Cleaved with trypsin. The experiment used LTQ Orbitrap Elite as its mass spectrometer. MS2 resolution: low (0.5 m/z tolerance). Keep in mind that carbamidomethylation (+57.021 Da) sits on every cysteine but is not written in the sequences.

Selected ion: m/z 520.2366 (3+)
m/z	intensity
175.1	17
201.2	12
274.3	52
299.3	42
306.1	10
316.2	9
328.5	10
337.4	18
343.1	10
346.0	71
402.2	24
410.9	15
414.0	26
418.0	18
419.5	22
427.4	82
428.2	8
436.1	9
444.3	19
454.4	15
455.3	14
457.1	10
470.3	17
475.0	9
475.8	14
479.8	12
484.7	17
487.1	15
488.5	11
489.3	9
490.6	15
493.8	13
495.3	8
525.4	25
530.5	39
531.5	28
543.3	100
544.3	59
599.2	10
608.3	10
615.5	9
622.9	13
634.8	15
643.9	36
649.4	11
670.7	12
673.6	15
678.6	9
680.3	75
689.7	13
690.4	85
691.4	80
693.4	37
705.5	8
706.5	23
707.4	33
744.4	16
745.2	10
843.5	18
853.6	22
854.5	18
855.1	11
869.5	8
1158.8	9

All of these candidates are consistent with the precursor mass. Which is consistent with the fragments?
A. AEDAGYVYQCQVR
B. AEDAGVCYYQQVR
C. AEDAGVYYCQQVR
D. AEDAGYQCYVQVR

C; AEDAGVYYCQQVR.

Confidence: 0.99
Assigned peaks: 175.1 is y1, 201.2 is b2, 274.3 is y2, 316.2 is b3, 346.0 is y5^2+, 402.2 is y3, 427.4 is y6^2+, 444.3 is b5, 530.5 is y4, 543.3 is b6, 690.4 is y5, 706.5 is b7, 744.4 is y12^2+, 853.6 is y6, 869.5 is b8